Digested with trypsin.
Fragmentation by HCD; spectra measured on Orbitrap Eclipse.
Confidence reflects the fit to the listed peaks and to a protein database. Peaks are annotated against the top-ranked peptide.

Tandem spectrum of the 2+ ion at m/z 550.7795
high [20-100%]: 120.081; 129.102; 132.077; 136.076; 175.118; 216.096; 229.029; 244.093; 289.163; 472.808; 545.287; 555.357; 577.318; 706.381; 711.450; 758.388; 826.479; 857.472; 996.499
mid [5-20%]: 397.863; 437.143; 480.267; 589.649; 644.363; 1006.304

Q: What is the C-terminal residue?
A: Arginine [R].

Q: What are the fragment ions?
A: y1 at 175.118 | y4 at 545.287 | y6 at 758.388 | b2 at 244.093 | a2 at 216.096 | y7 at 857.472 | y5 at 644.363

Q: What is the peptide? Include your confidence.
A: NEVNVPC[Carbamidomethyl]LR (near certain)

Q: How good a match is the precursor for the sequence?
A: Theory gives m/z 550.7795; the error is then 0.0 ppm.

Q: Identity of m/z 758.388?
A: Ion y6 is the peak at m/z 758.388: the last 6 residues (NVPCLR), charge 1+.

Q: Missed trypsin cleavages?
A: None.